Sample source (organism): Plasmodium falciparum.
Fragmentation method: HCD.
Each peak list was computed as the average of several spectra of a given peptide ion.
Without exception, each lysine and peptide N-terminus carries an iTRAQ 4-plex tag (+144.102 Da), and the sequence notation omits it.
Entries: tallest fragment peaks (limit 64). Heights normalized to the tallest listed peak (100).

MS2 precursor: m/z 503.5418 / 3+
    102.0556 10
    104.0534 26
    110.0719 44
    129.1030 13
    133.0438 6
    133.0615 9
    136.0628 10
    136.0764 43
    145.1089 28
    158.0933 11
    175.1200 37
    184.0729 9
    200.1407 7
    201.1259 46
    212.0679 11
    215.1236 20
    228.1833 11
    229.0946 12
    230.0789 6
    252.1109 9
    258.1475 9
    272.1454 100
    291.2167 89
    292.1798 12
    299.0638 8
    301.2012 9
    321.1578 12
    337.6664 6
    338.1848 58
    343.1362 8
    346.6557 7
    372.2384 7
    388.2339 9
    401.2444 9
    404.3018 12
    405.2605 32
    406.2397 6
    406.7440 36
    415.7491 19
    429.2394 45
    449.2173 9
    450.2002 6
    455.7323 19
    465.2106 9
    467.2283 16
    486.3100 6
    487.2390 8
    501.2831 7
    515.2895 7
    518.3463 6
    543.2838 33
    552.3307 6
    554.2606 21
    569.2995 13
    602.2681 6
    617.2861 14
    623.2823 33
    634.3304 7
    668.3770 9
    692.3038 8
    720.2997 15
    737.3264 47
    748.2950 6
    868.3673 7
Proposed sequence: FHNMNS[Phospho]SEYR (probable, 95%)
Mods: phosphorylation on S6
Intensity explained: 55%
Residues the ladder does not order: N5-S6
Ion assignments:
102.06  E immonium
104.05  M immonium
110.07  H immonium
136.08  Y immonium
145.11  tag ion
158.09  y1-NH3
175.12  y1
215.12  b2^2+
252.11  int(HN)
272.15  b3^2+
292.18  b1
321.16  y2-NH3
337.67  b4^2+
338.18  y2
401.24  a2
429.24  b2
449.22  y3-H2O
450.20  y3-NH3
467.23  y3
515.29  a3
543.28  b3
554.26  y4
623.28  y5-H3PO4
737.33  y6-H3PO4
868.37  y7-H3PO4